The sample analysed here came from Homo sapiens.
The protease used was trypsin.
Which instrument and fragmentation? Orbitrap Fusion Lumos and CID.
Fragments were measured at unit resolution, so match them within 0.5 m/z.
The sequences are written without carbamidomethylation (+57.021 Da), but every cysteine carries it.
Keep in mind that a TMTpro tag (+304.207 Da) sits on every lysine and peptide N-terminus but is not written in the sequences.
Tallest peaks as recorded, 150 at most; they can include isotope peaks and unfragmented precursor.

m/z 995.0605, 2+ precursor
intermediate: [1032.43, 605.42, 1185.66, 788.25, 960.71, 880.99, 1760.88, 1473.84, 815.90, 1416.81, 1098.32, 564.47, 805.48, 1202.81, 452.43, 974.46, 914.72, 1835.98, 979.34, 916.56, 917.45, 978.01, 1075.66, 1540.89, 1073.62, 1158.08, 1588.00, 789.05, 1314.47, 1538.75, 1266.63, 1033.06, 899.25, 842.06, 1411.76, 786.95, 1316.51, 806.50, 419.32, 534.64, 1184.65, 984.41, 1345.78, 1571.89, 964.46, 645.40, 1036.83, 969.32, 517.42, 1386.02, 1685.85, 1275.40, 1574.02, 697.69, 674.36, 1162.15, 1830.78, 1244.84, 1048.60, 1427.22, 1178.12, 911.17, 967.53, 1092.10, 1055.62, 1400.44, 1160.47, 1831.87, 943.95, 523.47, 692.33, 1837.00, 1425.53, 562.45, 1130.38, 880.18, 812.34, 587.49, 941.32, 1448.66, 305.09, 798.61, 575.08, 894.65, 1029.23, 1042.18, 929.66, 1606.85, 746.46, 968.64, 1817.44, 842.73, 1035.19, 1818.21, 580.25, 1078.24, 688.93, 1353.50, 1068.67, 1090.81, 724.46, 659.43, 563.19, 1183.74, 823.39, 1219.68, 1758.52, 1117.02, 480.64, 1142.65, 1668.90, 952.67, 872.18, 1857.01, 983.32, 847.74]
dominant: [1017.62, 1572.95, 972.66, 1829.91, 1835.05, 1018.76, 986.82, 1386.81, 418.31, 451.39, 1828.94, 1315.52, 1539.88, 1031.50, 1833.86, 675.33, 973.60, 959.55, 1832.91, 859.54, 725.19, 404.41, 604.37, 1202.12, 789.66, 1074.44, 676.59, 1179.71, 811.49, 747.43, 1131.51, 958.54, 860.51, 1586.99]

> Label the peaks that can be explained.
m/z 418.31: b1
m/z 419.32: b1 isotope
m/z 451.39: y1
m/z 452.43: y1 isotope
m/z 564.47: y2
m/z 604.37: b2
m/z 675.33: b3
m/z 724.46: y3
m/z 811.49: y4
m/z 812.34: y4 isotope
m/z 916.56: b5
m/z 958.54: y5
m/z 1031.50: b6
m/z 1032.43: b6 isotope
m/z 1073.62: y6
m/z 1425.53: b9
m/z 1538.75: b10
m/z 1571.89: y10

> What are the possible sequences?
LWALQDFSCLK (0.99)

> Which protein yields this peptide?
Transducin beta-like protein 3 (TBL3, Q12788), residues 547 to 557.

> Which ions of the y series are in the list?
y1, y2, y3, y4, y5, y6 and y10.

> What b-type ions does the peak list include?
b1, b2, b3, b5, b6, b9 and b10.

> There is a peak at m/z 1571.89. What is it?
mz=1571.89; ion=y10; description=the last 10 residues (WALQDFSCLK), charge 1+